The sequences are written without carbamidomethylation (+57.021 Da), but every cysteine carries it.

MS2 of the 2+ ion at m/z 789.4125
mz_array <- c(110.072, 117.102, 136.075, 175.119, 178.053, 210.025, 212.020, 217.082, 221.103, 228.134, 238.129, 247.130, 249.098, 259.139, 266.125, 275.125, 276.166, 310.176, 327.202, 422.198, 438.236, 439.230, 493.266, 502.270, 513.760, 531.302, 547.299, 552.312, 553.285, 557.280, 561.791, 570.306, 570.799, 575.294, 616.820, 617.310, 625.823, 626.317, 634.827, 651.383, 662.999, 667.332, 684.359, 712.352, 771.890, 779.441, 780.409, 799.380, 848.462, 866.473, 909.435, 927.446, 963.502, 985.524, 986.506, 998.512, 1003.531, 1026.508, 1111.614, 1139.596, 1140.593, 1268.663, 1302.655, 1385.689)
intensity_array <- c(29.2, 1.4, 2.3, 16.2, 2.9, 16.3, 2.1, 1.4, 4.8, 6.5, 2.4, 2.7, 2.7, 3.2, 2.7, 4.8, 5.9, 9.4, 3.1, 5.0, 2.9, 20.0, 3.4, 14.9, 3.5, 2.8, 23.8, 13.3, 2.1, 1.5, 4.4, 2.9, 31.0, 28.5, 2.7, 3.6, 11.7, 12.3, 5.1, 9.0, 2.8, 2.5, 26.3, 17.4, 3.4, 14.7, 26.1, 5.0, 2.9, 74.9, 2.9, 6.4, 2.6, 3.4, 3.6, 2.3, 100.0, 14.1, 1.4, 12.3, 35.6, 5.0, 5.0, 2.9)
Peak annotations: y1 +R 175.12; y2 +T 276.17; y3 +Y 439.23; y4 +I 552.31; y5 +V 651.38; y6 +Q 779.44; y7 +S 866.47; y8 +H 1003.53; y8(2+) 502.27; y9 +H 1140.59; y9(2+) 570.80; y10 +Q 1268.66; y10(2+) 634.83; y11(2+) +V 684.36; b3 +(pyro)-QVV 310.18; b4 +Q 438.24; b5 +H 575.29; b6 +H 712.35; b7 +S 799.38; b8 +Q 927.45; b9 +V 1026.51; b9(2+) 513.76; b10 +I 1139.60; b10(2+) 570.31; b11 +Y 1302.66; y2-17 259.14; y3-17 422.20; y7-18 848.46; y8-18 985.52; y8-17 986.51; y8-18(2+) 493.27; y10-18(2+) 625.82; y10-17(2+) 626.32; b5-18 557.28; b8-18 909.44; b10-17(2+) 561.79; b12-18 1385.69; a5 547.30; a9 998.51; precursor-18(2+) 780.41; VQ internal 228.13; QH-28 internal 238.13; HH-28 internal 247.13; QH internal 266.13; HH internal 275.13; VVQ internal 327.20; imm(H) 110.07; imm(Y) 136.08
Peptide matches:
  (pyro)-QVVQHHSQVIYTR (almost certain)
Modified residues: cyclisation to pyroglutamate on the N-terminus; Cleavages seen: 11 of 12; Protein: Small ribosomal subunit protein eS25 (RpS25, P48588); Taxon: Drosophila melanogaster; Neutral mass: 1576.810 Da; Order not shown by the fragments: Q1-V2

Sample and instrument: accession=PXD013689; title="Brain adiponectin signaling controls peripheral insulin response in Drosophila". The sample is from Drosophila melanogaster. Co-immunoprecipitation mass spectrometry was used to find endogenous interactors of the Drosophila adiponectin receptor (AdipoR). Myc-tagged AdipoR was pulled down with anti-Myc beads from larvae that express it ubiquitously. Wild-type larvae and larvae expressing an unrelated Myc-tagged seven-pass membrane protein (Smo-myc) served as negative controls, and co-expression with human adiponectin served as a positive control, each in triplicate. Experimental condition: material: whole larvae lysate; extract: anti-Myc immunoprecipitation. Protein cleavage by trypsin. Analysis was carried out on Q Exactive.